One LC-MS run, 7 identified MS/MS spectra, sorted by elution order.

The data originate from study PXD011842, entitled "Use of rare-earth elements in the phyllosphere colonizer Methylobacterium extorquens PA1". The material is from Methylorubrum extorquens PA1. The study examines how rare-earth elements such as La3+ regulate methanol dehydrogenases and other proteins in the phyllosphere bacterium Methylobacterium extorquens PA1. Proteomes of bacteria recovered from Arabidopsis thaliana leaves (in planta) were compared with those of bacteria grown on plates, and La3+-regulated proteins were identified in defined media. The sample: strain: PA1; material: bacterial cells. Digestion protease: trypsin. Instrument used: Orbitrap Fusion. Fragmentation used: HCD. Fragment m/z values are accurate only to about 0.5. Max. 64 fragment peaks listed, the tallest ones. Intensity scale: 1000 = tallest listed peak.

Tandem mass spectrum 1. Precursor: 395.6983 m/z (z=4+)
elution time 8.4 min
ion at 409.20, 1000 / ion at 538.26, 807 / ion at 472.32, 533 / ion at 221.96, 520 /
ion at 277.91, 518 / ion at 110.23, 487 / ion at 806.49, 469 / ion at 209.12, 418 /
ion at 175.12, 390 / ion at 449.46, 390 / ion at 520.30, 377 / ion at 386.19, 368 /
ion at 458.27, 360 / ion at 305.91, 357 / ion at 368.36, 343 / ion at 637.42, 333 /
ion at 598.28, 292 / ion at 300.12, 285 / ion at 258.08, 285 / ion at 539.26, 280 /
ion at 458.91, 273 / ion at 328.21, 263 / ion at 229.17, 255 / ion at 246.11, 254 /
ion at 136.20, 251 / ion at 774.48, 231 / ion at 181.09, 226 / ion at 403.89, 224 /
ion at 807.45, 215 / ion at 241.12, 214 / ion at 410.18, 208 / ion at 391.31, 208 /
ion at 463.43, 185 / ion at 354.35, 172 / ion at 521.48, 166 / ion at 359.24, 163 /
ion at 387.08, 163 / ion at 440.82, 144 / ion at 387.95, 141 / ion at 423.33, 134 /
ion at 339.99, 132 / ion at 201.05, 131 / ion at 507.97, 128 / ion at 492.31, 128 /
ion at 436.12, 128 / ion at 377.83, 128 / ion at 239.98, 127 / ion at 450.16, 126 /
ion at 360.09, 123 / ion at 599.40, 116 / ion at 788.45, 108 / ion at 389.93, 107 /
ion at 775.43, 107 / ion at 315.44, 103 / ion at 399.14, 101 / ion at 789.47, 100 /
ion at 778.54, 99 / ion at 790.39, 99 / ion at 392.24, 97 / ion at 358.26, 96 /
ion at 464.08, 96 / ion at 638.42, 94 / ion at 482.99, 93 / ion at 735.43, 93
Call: TRQPDHAHVEYAR
Certainty: very high
Fragment assignments: 110.23: imm H, 136.20: imm Y, 175.12: y1+, 229.17: y2-NH3+, 241.12: b2-NH3+, 246.11: y2+, 258.08: b2+, 358.26: a3+, 368.36: b6++, 386.19: b3+, 403.89: b7++, 409.20: y3+, 410.18: y3+ isotope, 423.33: y7++, 472.32: b8++, 538.26: y4+, 539.26: y4+ isotope, 598.28: b5+, 599.40: b5+ isotope, 637.42: y5+, 638.42: y5+ isotope, 735.43: b6+, 806.49: b7+, 807.45: b7+ isotope

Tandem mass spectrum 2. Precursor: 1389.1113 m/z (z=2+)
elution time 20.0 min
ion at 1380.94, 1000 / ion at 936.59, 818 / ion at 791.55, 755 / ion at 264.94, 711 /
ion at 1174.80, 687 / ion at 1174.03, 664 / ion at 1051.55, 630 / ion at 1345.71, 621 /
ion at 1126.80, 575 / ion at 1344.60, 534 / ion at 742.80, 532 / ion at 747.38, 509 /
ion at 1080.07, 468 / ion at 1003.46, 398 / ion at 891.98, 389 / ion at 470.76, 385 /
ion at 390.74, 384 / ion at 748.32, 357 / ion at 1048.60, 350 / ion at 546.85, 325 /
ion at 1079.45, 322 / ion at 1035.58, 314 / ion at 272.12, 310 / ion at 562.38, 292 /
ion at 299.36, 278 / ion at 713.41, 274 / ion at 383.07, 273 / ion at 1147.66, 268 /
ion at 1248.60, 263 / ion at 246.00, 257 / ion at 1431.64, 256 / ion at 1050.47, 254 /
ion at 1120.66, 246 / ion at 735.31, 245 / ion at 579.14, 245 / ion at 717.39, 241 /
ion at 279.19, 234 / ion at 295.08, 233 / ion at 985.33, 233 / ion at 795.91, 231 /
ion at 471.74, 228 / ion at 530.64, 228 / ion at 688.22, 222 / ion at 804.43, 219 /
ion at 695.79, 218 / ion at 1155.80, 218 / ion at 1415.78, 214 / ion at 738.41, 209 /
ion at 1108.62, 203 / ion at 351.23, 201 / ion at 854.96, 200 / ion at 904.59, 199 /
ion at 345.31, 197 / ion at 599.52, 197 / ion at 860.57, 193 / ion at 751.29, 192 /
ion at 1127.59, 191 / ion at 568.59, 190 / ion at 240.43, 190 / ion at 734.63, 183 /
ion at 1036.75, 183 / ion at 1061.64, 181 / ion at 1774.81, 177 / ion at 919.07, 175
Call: SGTADSTGPNDAGSGASPGAAGSGPTSGDKSR
Certainty: high
Fragment assignments: 562.38: y5+, 904.59: y9+, 985.33: b11-H2O+, 1003.46: b11+, 1048.60: y11+, 1079.45: y25++, 1344.60: y15+, 1345.71: y31++, 1431.64: y16+, 1774.81: y21+

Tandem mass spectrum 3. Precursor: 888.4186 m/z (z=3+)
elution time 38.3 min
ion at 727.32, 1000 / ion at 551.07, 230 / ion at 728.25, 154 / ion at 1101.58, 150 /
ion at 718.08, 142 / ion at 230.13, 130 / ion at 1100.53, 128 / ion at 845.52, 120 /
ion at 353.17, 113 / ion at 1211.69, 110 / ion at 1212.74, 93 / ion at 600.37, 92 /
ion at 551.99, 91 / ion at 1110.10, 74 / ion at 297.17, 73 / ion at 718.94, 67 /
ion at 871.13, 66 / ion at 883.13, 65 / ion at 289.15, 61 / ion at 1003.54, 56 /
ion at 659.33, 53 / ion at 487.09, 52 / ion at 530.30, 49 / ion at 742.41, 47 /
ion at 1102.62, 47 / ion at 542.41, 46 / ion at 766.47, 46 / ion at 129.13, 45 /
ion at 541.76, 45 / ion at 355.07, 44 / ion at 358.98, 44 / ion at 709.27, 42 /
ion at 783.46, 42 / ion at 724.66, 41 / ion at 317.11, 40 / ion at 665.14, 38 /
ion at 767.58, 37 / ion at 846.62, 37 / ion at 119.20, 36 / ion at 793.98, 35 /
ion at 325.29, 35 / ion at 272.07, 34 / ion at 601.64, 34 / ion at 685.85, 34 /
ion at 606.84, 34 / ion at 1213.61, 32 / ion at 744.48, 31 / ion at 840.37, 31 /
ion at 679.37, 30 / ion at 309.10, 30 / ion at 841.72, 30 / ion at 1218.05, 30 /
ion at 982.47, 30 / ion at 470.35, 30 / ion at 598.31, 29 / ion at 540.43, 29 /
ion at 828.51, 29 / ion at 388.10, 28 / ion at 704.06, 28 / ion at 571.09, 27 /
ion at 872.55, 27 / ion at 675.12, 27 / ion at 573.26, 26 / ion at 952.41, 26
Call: TQSEPAKPGDEAPPGTPGTGENLC[Carbamidomethyl]PR
Certainty: high
Fragment assignments: 230.13: b2+, 289.15: a3+, 317.11: b3+, 551.07: y10++, 659.33: y5+, 718.08: y14-H2O++, 727.32: y14++, 742.41: b7+, 845.52: y7+, 846.62: y7+ isotope, 1003.54: y9+, 1100.53: y10+, 1211.69: b12+, 1212.74: b12+ isotope

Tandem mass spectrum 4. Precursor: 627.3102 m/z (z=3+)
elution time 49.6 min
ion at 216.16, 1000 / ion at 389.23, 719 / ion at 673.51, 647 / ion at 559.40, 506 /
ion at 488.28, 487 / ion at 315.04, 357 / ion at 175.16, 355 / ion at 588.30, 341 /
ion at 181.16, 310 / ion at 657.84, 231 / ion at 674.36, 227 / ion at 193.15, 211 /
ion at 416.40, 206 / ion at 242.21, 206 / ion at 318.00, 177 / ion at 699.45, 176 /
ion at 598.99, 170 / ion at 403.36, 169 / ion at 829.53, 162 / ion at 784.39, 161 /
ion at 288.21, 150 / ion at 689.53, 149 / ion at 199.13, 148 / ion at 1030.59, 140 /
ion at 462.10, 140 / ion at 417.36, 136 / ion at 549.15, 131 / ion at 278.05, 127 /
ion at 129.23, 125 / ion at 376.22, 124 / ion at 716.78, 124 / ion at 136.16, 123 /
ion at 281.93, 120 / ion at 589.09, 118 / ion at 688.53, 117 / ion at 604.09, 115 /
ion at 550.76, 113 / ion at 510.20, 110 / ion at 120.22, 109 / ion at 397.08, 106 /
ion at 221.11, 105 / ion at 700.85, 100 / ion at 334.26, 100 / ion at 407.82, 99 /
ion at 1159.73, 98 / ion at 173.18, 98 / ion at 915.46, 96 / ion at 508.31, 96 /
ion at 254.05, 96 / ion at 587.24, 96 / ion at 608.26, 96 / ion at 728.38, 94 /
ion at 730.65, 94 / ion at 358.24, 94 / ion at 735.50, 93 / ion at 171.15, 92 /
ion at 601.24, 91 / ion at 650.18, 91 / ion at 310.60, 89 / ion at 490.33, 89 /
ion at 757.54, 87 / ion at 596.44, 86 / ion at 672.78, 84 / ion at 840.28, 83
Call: SQVFSTAEDNQNAVTIR
Certainty: very high
Fragment assignments: 120.22: imm F, 175.16: y1+, 199.13: b2-NH3+, 216.16: b2+, 288.21: y2+, 315.04: b3+, 389.23: y3+, 488.28: y4+, 559.40: y5+, 673.51: y6+, 674.36: y6+ isotope, 915.46: y8+, 1030.59: y9+, 1159.73: y10+

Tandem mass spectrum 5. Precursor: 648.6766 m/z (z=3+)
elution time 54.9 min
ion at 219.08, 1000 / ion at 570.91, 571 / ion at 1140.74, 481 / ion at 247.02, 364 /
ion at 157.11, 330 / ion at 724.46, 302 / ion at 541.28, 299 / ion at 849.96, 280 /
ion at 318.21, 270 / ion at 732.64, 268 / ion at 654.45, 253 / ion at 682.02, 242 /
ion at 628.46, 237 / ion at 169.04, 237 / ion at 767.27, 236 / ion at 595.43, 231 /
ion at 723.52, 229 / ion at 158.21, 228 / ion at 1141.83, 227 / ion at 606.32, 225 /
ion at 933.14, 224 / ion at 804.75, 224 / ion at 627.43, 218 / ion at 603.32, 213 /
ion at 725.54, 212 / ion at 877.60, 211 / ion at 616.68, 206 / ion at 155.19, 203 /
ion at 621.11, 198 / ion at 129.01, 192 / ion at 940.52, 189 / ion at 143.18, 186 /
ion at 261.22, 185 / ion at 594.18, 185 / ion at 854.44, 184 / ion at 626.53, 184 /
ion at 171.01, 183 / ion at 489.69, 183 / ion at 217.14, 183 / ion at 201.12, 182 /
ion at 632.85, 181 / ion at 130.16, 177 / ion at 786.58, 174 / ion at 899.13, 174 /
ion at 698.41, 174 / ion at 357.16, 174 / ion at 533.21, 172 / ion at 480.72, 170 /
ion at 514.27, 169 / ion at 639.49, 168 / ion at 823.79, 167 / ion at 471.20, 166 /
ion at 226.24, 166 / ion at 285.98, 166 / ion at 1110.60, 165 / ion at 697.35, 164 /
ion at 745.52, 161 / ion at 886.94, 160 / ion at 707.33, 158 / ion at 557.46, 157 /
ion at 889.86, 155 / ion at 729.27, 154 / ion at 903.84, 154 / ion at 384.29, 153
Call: M[Oxidation]VAELEDPYILIHEKK
Certainty: very high
Fragment assignments: 219.08: a2+, 247.02: b2+, 318.21: b3+, 541.28: y4+, 570.91: y9++, 628.46: y10++, 654.45: y5+, 849.96: y14++, 899.13: y15++, 1140.74: y9+, 1141.83: y9+ isotope

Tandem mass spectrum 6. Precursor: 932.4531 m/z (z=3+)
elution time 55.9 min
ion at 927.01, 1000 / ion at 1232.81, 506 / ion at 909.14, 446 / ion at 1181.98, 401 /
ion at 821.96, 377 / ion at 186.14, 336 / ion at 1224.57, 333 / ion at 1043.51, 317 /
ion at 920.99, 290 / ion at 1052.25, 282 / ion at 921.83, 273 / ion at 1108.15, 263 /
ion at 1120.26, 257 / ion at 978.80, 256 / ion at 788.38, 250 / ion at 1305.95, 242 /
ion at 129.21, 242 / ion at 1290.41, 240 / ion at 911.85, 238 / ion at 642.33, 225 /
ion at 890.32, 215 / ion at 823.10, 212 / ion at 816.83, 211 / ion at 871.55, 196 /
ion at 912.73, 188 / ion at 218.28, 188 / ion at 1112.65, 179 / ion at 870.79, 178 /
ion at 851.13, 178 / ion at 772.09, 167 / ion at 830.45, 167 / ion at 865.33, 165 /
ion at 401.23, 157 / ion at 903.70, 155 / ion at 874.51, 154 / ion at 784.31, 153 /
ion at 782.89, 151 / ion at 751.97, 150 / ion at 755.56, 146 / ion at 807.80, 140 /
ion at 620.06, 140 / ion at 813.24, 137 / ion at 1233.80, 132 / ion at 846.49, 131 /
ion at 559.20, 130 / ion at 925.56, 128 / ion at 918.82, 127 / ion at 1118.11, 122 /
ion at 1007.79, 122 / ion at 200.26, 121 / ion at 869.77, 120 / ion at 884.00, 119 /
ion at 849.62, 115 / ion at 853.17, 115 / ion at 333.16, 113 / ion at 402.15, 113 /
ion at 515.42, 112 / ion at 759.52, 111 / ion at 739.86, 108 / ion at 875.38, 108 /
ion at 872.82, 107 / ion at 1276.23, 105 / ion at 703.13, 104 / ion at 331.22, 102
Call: ANFTMQFDHYEEVPRGEADKVIAK
Certainty: high
Fragment assignments: 186.14: b2+, 218.28: y2+, 331.22: y3+, 333.16: b3+, 642.33: y12++, 788.38: y20+++, 821.96: y21+++, 846.49: b14-H2O++, 884.00: b23+++, 909.14: y23+++, 920.99: y16++, 978.80: y17++, 1052.25: y18++, 1181.98: y20++, 1305.95: y22++

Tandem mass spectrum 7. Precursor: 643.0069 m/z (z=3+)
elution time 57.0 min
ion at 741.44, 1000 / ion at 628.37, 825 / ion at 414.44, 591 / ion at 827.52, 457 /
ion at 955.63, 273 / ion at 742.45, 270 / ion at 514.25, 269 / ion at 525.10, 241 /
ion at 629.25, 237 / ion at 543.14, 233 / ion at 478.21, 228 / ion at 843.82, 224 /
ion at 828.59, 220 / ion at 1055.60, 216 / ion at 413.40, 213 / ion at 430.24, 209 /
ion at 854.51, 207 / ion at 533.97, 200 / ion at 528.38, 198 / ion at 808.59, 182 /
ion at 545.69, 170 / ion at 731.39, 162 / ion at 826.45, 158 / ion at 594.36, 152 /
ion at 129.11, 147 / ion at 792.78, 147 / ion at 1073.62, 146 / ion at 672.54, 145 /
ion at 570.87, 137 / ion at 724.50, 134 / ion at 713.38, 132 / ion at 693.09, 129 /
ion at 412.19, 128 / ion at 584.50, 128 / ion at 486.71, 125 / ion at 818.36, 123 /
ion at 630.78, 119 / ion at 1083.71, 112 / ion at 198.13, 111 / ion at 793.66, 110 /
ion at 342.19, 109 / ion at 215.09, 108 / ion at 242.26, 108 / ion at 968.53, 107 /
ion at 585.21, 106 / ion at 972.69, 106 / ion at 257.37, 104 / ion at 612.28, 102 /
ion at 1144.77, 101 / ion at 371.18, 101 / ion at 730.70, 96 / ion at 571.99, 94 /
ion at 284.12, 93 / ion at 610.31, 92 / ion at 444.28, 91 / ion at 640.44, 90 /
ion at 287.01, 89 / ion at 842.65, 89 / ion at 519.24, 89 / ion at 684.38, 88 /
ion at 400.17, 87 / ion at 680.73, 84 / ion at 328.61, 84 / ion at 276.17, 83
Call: EYHLSTIQTILNTHTR
Certainty: very high
Fragment assignments: 276.17: y2+, 412.19: b3-H2O+, 413.40: y3+, 430.24: b3+, 486.71: b8++, 514.25: y4+, 528.38: b9-H2O++, 610.31: y5-H2O+, 612.28: b5-H2O+, 628.37: y5+, 629.25: y5+ isotope, 693.09: y12++, 713.38: b6-H2O+, 731.39: b6+, 741.44: y6+, 742.45: y6+ isotope, 826.45: b14++ or b7-H2O+, 854.51: y7+, 955.63: y8+, 1055.60: b9-H2O+, 1073.62: b9+, 1083.71: y9+